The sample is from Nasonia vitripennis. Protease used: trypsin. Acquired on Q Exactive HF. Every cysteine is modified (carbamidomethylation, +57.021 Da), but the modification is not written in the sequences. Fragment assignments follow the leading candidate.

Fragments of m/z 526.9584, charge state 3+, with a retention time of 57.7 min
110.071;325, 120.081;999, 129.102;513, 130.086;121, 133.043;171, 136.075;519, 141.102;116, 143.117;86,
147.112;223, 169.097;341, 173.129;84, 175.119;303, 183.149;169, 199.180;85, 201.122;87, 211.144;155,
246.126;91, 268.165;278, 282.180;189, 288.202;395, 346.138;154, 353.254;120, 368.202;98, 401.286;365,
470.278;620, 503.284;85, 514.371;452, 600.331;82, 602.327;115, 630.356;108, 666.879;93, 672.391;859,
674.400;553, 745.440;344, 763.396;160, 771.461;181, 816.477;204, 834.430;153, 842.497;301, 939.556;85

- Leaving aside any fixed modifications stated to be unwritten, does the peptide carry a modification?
  No reportable modification.

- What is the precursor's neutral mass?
  1577.853 Da = 3 × (m/z − 1.00728).

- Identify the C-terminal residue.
  Arginine [R].

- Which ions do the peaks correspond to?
  674.400 y5 | 136.075 Imm-Y | 514.371 y4 | 288.202 y2 | 401.286 y3 | 745.440 y6 | 175.119 y1 | 816.477 y7 | 133.043 Imm-C(cam) | 763.396 b7 | 834.430 b8 | 503.284 b5 | 600.331 b6

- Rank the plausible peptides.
  1. SSLKSPYAACLLIR (secure, 99%)
Likely also present: LPAVPESVLK (2+, m/z 526.82): 147.112 y1 | 211.144 b2 | 282.180 b3 | 672.391 y6 | 771.461 y7 | 842.497 y8